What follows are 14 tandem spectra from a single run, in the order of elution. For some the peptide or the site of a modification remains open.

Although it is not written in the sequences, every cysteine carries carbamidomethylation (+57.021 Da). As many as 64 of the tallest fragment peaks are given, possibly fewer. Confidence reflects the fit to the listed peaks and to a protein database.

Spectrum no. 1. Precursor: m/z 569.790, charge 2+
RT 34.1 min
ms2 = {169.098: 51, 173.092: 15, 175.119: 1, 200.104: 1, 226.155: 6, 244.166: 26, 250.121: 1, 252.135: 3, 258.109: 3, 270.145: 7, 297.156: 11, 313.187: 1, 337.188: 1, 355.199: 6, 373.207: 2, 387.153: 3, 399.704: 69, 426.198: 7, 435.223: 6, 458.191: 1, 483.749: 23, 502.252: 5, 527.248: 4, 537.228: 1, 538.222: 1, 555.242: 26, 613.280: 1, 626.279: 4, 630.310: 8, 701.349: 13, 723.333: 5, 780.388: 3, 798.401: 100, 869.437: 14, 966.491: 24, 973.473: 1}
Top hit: TAPAPAQEEPK (prob. 99%)
Elemental formula: C49H79N13O18 | Calculated mass: 1137.5666 Da | Share of listed intensity explained: 96% | Neutral mass: 1137.565 Da
Peak identities:
* 169.098 = internal-AP
* 173.092 = b2+
* 200.104 = internal-AQ
* 226.155 = y2-H2O+
* 244.166 = y2+
* 252.135 = b3-H2O+
* 258.109 = internal-QE
* 270.145 = b3+
* 297.156 = internal-PAQ
* 337.188 = internal-APAP
* 355.199 = y3-H2O+
* 373.207 = y3+
* 387.153 = internal-QEE
* 399.704 = y7++
* 426.198 = internal-PAQE
* 435.223 = y8++
* 458.191 = internal-AQEE
* 483.749 = y9++
* 502.252 = y4+
* 555.242 = internal-PAQEE
* 613.280 = y5-NH3+
* 630.310 = y5+
* 701.349 = y6+
* 780.388 = y7-H2O+
* 798.401 = y7+
* 869.437 = y8+
* 966.491 = y9+

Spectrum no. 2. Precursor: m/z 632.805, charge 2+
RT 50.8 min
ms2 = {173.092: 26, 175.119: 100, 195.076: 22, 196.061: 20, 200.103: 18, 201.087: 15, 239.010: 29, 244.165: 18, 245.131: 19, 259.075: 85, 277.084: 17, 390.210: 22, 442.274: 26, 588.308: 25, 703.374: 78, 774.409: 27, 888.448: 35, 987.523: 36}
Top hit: EM(ox)VNAAIENTR via the M+1 peak (prob. 99%)
Elemental formula: C50H86N16O20S | Calculated mass: 1262.5925 Da | Share of listed intensity explained: 65% | Neutral mass: 1263.595 Da (M+1 peak)
Peak identities:
* 175.119 = y1+
* 259.075 = b2-H2O+
* 277.084 = b2+
* 390.210 = y3+
* 703.374 = y6+
* 774.409 = y7+
* 888.448 = y8+
* 987.523 = y9+

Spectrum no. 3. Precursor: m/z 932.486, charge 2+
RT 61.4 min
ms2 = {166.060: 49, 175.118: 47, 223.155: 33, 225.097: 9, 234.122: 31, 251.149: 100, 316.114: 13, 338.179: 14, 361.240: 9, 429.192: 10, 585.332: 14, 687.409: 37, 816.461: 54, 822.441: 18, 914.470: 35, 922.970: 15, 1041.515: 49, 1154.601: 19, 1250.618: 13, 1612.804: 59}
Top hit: IHSGGGSILPTEESHITK via the M+1 peak (prob. 90%)
Elemental formula: C80H131N23O28 | Calculated mass: 1861.9534 Da | Share of listed intensity explained: 54% | Neutral mass: 1862.957 Da (M+1 peak)
Peak identities:
* 223.155 = a2+
* 225.097 = internal-HS
* 251.149 = b2+
* 338.179 = b3+
* 361.240 = y3+
* 585.332 = y5+
* 822.441 = b9+
* 922.970 = precursor-H2O++
* 1041.515 = y9+
* 1154.601 = y10+
* 1612.804 = y16+

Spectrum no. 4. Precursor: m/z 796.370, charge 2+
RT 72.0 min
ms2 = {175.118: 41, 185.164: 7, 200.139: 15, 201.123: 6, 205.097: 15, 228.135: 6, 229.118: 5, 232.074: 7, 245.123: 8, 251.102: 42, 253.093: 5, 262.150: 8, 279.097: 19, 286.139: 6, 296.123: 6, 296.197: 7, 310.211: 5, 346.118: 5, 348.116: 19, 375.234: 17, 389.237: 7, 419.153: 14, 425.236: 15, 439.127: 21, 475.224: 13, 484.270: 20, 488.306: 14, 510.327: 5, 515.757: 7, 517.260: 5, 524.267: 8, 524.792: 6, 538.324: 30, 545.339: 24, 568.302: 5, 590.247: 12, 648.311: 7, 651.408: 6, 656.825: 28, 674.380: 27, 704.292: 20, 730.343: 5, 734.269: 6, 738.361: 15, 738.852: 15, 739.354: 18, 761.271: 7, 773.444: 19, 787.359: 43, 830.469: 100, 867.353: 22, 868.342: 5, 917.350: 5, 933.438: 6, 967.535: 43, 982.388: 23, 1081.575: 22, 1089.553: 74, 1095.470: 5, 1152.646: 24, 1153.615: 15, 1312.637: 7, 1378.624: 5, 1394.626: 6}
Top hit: DYCANHGVEAVLSR via the M+1 peak (prob. 99%)
Elemental formula: C66H103N21O23S | Calculated mass: 1589.7256 Da | Share of listed intensity explained: 54% | Neutral mass: 1590.725 Da (M+1 peak)
Peak identities:
* 175.118 = y1+
* 201.123 = internal-LS
* 229.118 = internal-VE
* 232.074 = internal-CA
* 245.123 = y2-NH3+
* 251.102 = a2+
* 262.150 = y2+
* 279.097 = b2+
* 286.139 = internal-GVE
* 346.118 = internal-CAN
* 375.234 = y3+
* 439.127 = b3+
* 484.270 = y9++
* 545.339 = y5+
* 568.302 = y11-NH3++
* 648.311 = y12-NH3++
* 656.825 = y12++
* 674.380 = y6+
* 738.361 = y13++
* 761.271 = b6+
* 773.444 = y7+
* 787.359 = precursor-NH3++
* 830.469 = y8+
* 917.350 = b8+
* 967.535 = y9+
* 1081.575 = y10+
* 1312.637 = y12+

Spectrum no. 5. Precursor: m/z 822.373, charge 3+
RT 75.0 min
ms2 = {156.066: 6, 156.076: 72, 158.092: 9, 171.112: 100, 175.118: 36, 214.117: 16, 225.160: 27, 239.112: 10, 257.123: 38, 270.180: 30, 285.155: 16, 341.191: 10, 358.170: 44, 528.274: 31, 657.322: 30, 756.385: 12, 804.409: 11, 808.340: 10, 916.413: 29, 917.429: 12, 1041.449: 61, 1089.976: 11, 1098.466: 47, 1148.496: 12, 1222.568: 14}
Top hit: VAVNPSRPCGTCSYCVEGLTTH (prob. 90%)
Elemental formula: C101H161N31O35S3 | Calculated mass: 2464.0933 Da | Share of listed intensity explained: 80% | Neutral mass: 2464.097 Da
Peak identities:
* 156.076 = y1+
* 171.112 = b2+
* 214.117 = internal-VN
* 239.112 = y2-H2O+
* 257.123 = y2+
* 270.180 = b3+
* 285.155 = internal-AVN
* 341.191 = internal-PSR
* 358.170 = y3+
* 528.274 = y5+
* 657.322 = y6+
* 756.385 = y7+
* 916.413 = y8+
* 1041.449 = y18++
* 1098.466 = y19++
* 1148.496 = y10-H2O+

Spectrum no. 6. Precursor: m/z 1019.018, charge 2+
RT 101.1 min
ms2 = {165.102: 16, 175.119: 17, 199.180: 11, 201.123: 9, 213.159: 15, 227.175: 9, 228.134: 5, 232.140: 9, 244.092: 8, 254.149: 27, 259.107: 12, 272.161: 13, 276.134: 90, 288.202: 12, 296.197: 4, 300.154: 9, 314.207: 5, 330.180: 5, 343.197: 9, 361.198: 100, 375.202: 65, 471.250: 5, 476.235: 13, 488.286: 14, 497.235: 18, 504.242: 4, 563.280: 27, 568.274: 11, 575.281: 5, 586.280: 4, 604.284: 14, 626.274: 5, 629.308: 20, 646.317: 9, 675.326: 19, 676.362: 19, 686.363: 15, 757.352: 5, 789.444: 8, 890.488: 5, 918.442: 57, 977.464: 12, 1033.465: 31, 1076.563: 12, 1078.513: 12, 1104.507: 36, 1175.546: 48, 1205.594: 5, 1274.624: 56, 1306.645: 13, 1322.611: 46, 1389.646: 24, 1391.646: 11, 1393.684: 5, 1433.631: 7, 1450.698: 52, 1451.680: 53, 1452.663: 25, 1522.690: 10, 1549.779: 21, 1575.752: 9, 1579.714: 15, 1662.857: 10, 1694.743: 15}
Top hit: FQVLVGSTEGETILSTNNK (prob. 90%)
Elemental formula: C88H145N23O32 | Calculated mass: 2036.0426 Da | Share of listed intensity explained: 29% | Neutral mass: 2036.021 Da
Peak identities:
* 259.107 = b2-NH3+
* 276.134 = b2+
* 296.197 = internal-ILS-H2O
* 314.207 = internal-ILS
* 375.202 = b3+
* 488.286 = b4+
* 563.280 = y5+
* 676.362 = y6+
* 789.444 = y7+
* 890.488 = y8+
* 1076.563 = y10+
* 1205.594 = y11+
* 1306.645 = y12+
* 1393.684 = y13+
* 1450.698 = y14+
* 1549.779 = y15+
* 1662.857 = b16+

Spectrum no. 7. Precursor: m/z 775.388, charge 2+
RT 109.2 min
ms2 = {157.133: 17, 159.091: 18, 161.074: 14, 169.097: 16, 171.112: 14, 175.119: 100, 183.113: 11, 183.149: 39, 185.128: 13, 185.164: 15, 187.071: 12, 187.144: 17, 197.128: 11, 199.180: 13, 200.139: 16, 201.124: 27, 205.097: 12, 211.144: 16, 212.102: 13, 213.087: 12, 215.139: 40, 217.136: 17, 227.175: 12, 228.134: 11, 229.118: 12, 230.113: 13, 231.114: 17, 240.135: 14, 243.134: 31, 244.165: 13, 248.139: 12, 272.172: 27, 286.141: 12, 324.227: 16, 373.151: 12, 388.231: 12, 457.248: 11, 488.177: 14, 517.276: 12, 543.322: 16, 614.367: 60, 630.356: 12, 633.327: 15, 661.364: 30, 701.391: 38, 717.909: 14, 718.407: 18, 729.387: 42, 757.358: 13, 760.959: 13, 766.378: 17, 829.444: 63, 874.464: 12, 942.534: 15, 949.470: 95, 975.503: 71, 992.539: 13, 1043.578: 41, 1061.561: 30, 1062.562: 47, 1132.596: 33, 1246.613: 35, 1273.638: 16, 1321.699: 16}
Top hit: QFDDTIQAIEAAAR via the M+1 peak (prob. 99%)
Elemental formula: C66H105N19O24 | Calculated mass: 1547.7580 Da | Share of listed intensity explained: 24% | Neutral mass: 1548.761 Da (M+1 peak)
Peak identities:
* 175.119 = y1+
* 248.139 = a2+
* 373.151 = b3-H2O+
* 388.231 = y4+
* 488.177 = b4-H2O+
* 517.276 = y5+
* 630.356 = y6+
* 701.391 = y7+
* 766.378 = precursor-NH3++
* 829.444 = y8+
* 942.534 = y9+
* 1043.578 = y10+
* 1273.638 = y12+

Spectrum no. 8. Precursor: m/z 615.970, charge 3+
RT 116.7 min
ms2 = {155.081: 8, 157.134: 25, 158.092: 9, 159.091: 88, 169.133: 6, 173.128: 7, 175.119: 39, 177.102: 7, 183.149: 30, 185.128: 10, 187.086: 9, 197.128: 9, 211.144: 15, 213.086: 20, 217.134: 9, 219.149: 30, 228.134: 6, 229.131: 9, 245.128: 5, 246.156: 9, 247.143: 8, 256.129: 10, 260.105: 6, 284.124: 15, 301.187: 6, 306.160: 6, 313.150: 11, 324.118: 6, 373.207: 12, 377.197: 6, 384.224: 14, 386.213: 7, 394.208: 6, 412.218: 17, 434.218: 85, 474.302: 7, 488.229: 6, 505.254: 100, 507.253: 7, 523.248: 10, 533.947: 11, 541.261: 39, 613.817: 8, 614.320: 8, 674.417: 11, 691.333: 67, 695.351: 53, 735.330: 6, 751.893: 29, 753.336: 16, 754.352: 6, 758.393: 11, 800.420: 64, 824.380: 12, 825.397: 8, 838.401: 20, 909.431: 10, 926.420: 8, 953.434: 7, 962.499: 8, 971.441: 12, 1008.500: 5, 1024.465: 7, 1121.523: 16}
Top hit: ALPGTGVEPADFWAGMAR (prob. 70%); alternatively ALPGTGVEPDAFWAGMAR (prob. 20%)
Another sequence also explains some of the peaks.
Neutral mass: 1844.888 Da
Peak identities (first sequence):
* 155.081 = internal-PG
* 157.134 = a2+
* 158.092 = y1-NH3+
* 159.091 = imm W
* 175.119 = y1+
* 183.149 = internal-LP-CO
* 185.128 = b2+
* 211.144 = internal-LP
* 229.131 = y2-NH3+
* 246.156 = y2+
* 256.129 = internal-PGT
* 260.105 = internal-AGM
* 284.124 = internal-PAD
* 313.150 = internal-PGTG
* 377.197 = y3+
* 412.218 = internal-PGTGV
* 434.218 = y4+
* 488.229 = y5-NH3+
* 505.254 = y5+
* 541.261 = internal-PGTGVE
* 691.333 = y6+
* 754.352 = y14++
* 838.401 = y7+
* 953.434 = y8+
* 1008.500 = b11+
* 1024.465 = y9+
* 1121.523 = y10+

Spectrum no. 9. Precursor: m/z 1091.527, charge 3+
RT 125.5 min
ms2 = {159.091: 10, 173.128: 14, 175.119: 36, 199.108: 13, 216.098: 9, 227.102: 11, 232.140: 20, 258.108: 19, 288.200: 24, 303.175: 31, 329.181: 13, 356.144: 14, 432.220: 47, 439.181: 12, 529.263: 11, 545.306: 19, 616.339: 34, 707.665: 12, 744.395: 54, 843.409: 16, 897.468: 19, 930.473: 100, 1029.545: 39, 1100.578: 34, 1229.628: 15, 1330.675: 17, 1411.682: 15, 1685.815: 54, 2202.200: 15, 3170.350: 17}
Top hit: SLQEAGVEAGALTSGNTPEETEAVWQALEAGR via the M+1 peak (prob. 85%)
Elemental formula: C138H219N39O53 | Calculated mass: 3270.5640 Da | Share of listed intensity explained: 85% | Neutral mass: 3271.559 Da (M+1 peak)
Peak identities:
* 159.091 = imm W
* 173.128 = a2+
* 175.119 = y1+
* 199.108 = internal-TP
* 216.098 = internal-NT
* 227.102 = internal-PE
* 232.140 = y2+
* 258.108 = internal-QE
* 303.175 = y3+
* 329.181 = b3+
* 356.144 = internal-PEE
* 432.220 = y4+
* 529.263 = b5+
* 545.306 = y5+
* 616.339 = y6+
* 744.395 = y7+
* 843.409 = y15++
* 930.473 = y8+
* 1029.545 = y9+
* 1100.578 = y10+
* 1229.628 = y11+
* 1330.675 = y12+
* 1685.815 = y15+

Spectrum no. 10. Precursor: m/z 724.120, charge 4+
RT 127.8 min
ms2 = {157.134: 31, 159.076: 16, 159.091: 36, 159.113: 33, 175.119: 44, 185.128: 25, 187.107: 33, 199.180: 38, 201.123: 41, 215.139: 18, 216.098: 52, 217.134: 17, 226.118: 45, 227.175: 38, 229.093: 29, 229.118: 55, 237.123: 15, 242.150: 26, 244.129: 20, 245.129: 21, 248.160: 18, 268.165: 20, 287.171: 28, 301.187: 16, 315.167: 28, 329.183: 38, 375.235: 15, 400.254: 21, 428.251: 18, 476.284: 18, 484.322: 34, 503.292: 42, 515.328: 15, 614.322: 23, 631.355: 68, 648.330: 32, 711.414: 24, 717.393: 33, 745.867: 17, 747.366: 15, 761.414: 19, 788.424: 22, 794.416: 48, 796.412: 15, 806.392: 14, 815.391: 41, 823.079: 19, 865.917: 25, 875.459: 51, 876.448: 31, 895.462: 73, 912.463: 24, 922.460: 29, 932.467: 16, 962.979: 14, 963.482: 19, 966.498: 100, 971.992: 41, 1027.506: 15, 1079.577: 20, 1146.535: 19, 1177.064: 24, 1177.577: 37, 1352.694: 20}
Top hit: no reliable match
Neutral mass: 2892.451 Da

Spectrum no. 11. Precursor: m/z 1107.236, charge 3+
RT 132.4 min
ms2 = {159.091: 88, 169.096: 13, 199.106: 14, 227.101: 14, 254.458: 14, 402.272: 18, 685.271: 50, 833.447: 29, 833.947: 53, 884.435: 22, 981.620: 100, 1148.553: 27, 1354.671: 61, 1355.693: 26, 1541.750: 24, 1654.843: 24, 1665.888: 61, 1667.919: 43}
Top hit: YQHINLDGVTGGVWLPTDGQADPANIALALAK via the M+1 peak (prob. 30%); alternatively YQHIN(deam)LDGVTGGVWLPTDGQADPANIALALAK (prob. 25%); alternatively YQ(deam)HINLDGVTGGVWLPTDGQADPANIALALAK (prob. 5%)
A deamidated peptide is hard to tell from a heavier isotope of the unmodified one.
Neutral mass: 3318.686 Da (M+1 peak)
Peak identities (first sequence):
* 159.091 = imm W
* 169.096 = internal-PA
* 402.272 = y4+
* 833.447 = y17++
* 833.947 = y17++ isotope
* 884.435 = b7+
* 981.620 = y10+
* 1354.671 = b13+
* 1665.888 = y17+

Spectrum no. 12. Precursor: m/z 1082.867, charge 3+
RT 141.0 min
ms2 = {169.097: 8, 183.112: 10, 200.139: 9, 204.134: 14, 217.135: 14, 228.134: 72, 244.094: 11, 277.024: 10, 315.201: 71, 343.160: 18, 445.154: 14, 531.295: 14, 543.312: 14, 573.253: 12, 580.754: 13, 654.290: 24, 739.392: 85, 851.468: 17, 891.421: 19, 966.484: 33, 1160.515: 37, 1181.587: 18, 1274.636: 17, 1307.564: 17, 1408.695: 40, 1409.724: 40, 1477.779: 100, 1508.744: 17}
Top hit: AQDPNSANSQFFIMFAPGPFLDGQYTVVGK (prob. 60%)
Neutral mass: 3245.579 Da
Peak identities:
* 169.097 = internal-AP
* 204.134 = y2+
* 244.094 = internal-QD
* 531.295 = y10-H2O++
* 739.392 = y14++
* 851.468 = y8+
* 966.484 = y9+
* 1160.515 = b11+
* 1181.587 = y21++
* 1307.564 = b12+
* 1477.779 = y14+

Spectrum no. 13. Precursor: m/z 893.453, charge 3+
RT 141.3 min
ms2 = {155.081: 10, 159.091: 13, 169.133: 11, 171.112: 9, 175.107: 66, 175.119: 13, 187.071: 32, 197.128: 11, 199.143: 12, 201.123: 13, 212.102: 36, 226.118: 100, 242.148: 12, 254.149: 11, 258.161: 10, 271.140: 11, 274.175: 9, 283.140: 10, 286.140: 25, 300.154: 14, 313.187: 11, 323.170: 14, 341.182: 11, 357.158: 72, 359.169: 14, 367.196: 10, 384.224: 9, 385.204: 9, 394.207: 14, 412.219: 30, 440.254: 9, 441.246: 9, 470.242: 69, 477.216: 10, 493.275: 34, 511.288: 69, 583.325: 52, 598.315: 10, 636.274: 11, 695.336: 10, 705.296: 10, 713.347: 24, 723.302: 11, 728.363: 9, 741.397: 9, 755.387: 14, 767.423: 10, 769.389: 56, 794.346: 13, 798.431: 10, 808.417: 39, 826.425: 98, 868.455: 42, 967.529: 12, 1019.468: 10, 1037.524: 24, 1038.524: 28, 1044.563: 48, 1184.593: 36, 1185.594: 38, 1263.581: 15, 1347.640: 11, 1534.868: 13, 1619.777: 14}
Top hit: ASGPVVSDIPNFYNSAPQM(ox)LIGEVVG via the M+1 peak (prob. 85%)
Elemental formula: C119H185N29O39S | Calculated mass: 2676.3105 Da | Share of listed intensity explained: 45% | Neutral mass: 2677.337 Da (M+1 peak)
Peak identities:
* 175.107 = y2+
* 254.149 = internal-GPV
* 274.175 = y3+
* 286.140 = internal-GEV
* 300.154 = internal-IGE
* 341.182 = internal-SGPV
* 359.169 = internal-PNF
* 384.224 = a5+
* 385.204 = y4-H2O+
* 394.207 = b5-H2O+
* 412.219 = b5+
* 493.275 = b6-H2O+
* 511.288 = b6+
* 598.315 = b7+
* 636.274 = internal-PNFYN
* 695.336 = b8-H2O+
* 713.347 = b8+
* 798.431 = a9+
* 808.417 = b9-H2O+
* 826.425 = b9+
* 1037.524 = b11+
* 1038.524 = b11+ isotope
* 1184.593 = b12+
* 1185.594 = b12+ isotope
* 1347.640 = b13+
* 1619.777 = b16+

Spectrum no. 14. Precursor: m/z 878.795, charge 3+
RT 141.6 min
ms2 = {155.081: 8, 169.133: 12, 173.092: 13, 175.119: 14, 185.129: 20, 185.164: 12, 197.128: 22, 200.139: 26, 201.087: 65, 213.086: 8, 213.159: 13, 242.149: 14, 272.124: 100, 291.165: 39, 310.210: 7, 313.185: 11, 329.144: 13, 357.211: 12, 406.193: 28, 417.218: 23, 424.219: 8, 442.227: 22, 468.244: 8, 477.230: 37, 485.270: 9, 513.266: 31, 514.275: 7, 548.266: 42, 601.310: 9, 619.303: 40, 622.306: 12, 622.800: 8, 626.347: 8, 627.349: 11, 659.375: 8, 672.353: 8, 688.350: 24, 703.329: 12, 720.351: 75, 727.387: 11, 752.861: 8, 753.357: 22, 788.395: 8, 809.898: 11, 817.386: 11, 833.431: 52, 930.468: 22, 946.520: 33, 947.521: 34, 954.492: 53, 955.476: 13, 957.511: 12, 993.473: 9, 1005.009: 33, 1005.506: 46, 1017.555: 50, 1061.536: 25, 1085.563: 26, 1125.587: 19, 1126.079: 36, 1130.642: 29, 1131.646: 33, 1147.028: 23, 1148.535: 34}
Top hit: AEALGAITPDSTGGAAVLALLTAAADSGK plus a sodium ion in place of a proton (+21.982 Da), site not determined (prob. 90%)
Neutral mass: 2633.363 Da
Peak identities:
* 173.092 = a2+
* 185.129 = internal-AL
* 185.164 = internal-VL-CO
* 201.087 = b2+
* 213.159 = internal-VL
* 242.149 = internal-ALG
* 272.124 = b3+
* 291.165 = y3+
* 313.185 = internal-ALGA
* 329.144 = internal-AAAD
* 357.211 = internal-LTAA
* 406.193 = y4+
* 417.218 = y9++
* 424.219 = b5-H2O+
* 442.227 = b5+
* 477.230 = y5+
* 485.270 = a6+
* 513.266 = b6+
* 548.266 = y6+
* 619.303 = y7+
* 626.347 = b7+
* 703.329 = y8-NH3+
* 720.351 = y8+
* 833.431 = y9+
* 946.520 = y10+
* 947.521 = y10+ isotope
* 954.492 = y21++
* 1005.009 = y22++
* 1005.506 = y22++ isotope
* 1017.555 = y11+
* 1125.587 = y25++
* 1126.079 = y25++ isotope
* 1130.642 = y12+
* 1131.646 = y12+ isotope

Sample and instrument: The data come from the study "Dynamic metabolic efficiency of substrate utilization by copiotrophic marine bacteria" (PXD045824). The study covers Alteromonas macleodii and Ruegeria pomeroyi DSS-3. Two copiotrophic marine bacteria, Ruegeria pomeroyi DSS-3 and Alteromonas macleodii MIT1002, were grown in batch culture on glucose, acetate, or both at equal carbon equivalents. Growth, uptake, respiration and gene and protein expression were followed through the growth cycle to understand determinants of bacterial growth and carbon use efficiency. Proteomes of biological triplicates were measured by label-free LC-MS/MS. Sample details: strain: DSS-3; material: cells; medium: acetate. The digest was prepared with trypsin. Instrument = Orbitrap Fusion.